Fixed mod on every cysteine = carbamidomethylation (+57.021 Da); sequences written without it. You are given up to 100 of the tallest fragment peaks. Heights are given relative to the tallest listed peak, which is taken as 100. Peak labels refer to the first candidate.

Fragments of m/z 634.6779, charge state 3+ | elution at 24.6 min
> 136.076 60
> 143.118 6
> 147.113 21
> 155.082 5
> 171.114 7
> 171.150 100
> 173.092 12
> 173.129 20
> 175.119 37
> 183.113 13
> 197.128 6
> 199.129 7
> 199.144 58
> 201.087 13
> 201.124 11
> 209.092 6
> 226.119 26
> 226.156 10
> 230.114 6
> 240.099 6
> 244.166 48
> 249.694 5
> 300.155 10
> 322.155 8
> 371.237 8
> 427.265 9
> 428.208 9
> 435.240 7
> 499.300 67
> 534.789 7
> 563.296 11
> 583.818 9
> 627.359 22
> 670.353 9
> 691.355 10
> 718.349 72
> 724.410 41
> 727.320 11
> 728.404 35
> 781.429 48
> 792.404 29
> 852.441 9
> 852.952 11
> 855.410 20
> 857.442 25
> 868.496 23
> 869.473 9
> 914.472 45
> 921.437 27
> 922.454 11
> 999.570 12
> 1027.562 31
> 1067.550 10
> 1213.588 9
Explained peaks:
175.12: y1 +R
322.16: y2 +M(+15.99)
435.24: y3 +L
563.30: y4 +Q
691.36: y5 +Q
792.40: y6 +T
921.44: y7 +E
852.44: y14(2+)
199.14: b2 +VV
868.50: b8
371.24: y3-CH4SO
499.30: y4-CH4SO
627.36: y5-CH4SO
728.40: y6-CH4SO
171.15: a2
427.27: LNKA internal
Candidates, best first:
1. VVLNKADQIETQQLM(+15.99)R: confident
Precursor error: +4.1 ppm
Explained intensity: 40%

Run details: Sample organism: Mus musculus. Sample details: strain: GAN-KP gastric cancer cells; material: extracellular vesicles from conditioned medium. Digestion enzyme: trypsin. MS instrument: Q Exactive.